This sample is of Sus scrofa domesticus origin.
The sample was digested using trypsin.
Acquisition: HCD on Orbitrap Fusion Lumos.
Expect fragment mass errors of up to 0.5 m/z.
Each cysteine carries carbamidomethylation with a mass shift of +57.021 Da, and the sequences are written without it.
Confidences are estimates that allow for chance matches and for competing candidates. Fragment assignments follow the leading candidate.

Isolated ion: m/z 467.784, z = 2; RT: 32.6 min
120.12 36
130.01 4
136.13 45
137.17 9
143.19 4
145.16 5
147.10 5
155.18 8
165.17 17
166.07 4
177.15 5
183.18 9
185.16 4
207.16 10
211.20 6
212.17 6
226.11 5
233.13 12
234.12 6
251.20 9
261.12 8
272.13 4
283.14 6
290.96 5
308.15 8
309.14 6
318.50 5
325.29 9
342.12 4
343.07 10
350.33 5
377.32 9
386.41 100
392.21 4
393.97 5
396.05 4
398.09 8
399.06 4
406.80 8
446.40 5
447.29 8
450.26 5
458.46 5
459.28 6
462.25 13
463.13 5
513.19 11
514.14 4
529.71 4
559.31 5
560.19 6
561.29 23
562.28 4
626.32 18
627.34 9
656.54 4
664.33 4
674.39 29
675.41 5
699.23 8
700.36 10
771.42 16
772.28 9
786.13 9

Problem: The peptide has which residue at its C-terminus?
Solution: K, lysine.

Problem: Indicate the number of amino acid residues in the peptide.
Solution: The peptide is 8 residues long.

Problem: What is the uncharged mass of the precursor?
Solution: 933.553 Da, where the mass equals 2 times (m/z − 1.00728).

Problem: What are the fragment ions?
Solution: y1+ +K[Label:13C(6)15N(2)] 155.18; y3+ +IG 325.29; y4+ +H 462.25; y5+ +V 561.29; y6+ +I 674.39; y7+ +P 771.42; y7++ 386.41; b2+ +YP 261.12; y3-NH3+ 308.15; a2+ 233.13; y4+ iso1 463.13; y5+ iso1 562.28; y6+ iso1 675.41; y7+ iso1 772.28

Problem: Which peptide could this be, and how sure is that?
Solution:
1. YPIVHIGK[Label:13C(6)15N(2)]	0.99

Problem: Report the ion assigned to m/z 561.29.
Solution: The ion y5+ gives the peak at m/z 561.29; it corresponds to the last 5 residues (VHIGK), charge 1+.

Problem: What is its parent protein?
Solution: Procollagen-lysine,2-oxoglutarate 5-dioxygenase 2 (PLOD2, A0A8D0VID1), residues 264 to 271; it is shared, with other genes numbering 5.

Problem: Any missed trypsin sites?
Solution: No missed cleavages.